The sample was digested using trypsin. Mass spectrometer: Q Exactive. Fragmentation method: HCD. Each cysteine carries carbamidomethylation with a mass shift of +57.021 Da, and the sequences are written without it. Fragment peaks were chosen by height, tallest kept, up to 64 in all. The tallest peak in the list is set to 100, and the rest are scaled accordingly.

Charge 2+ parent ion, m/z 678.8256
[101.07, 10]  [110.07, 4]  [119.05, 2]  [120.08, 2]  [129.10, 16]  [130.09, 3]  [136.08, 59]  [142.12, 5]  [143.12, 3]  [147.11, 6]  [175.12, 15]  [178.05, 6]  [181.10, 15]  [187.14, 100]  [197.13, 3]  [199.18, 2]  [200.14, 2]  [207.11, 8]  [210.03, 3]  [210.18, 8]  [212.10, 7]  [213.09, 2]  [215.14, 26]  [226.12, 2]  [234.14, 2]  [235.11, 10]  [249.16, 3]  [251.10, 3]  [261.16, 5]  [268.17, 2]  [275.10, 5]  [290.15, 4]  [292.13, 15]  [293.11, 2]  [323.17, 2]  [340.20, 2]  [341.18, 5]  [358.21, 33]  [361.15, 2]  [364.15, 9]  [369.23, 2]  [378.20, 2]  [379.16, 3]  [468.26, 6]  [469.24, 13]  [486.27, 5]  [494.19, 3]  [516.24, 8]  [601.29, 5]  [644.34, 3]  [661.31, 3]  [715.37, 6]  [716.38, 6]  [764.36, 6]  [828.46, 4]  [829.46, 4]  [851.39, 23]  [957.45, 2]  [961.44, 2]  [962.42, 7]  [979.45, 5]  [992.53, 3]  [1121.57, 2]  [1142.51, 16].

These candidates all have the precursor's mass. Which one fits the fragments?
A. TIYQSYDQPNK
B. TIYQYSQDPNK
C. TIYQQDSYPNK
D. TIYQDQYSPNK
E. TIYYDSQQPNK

TIYQSYDQPNK (A). Matched ions (b and y): 11 for A, 9 for B, 8 for C, 8 for D and 8 for E.

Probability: 0.99
Peak annotations:
147.11 y1
261.16 y2
358.21 y3
486.27 y4
601.29 y5
764.36 y6
851.39 y7
979.45 y8
1142.51 y9
215.14 b2
378.20 b3
129.10 y1-H2O
130.09 y1-NH3
340.20 y3-H2O
341.18 y3-NH3
468.26 y4-H2O
469.24 y4-NH3
961.44 y8-H2O
962.42 y8-NH3
197.13 b2-H2O
187.14 a2
212.10 PN internal
226.12 QP internal
251.10 SY internal
292.13 YQ internal
361.15 YQS-H2O internal
379.16 YQS internal
494.19 QSYD internal
101.07 immonium Q
136.08 immonium Y